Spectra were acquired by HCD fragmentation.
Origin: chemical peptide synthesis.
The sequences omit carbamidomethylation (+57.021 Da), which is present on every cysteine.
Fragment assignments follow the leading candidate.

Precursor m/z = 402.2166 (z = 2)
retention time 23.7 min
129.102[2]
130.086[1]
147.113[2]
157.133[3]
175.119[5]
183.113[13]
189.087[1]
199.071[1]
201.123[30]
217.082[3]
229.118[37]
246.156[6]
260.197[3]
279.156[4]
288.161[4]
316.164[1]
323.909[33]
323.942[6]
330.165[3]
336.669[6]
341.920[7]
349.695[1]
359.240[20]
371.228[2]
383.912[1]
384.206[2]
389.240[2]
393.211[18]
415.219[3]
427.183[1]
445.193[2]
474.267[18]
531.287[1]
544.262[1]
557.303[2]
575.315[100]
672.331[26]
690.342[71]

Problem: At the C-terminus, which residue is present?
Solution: R, arginine.

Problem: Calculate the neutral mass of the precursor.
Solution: 802.419 Da, which is the difference m/z − 1.00728 multiplied by 2.

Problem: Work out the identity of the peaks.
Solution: 175.12 is y(1) +R; 246.16 is y(2) +A; 359.24 is y(3) +L; 474.27 is y(4) +D; 575.32 is y(5) +T; 288.16 is y(5)++; 690.34 is y(6) +D; 229.12 is b(2) +LD; 330.17 is b(3) +T; 445.19 is b(4) +D; 557.30 is y(5)-H2O; 279.16 is y(5)-H2O++; 672.33 is y(6)-H2O; 336.67 is y(6)-H2O++; 427.18 is b(4)-H2O; 201.12 is a(2); 393.21 is precursor-H2O++; 189.09 is int. DT-CO; 199.07 is int. DT-H2O; 217.08 is int. DT

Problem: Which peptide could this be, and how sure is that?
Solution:
#1 LDTDLAR 99%

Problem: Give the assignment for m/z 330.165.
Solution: The ion at m/z 330.165 is b(3), corresponding to the first 3 residues (LDT), charge 1+.

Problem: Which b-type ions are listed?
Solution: b2, b3 and b4.

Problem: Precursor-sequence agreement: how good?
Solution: Error +0.2 ppm vs. calculated m/z 402.2165.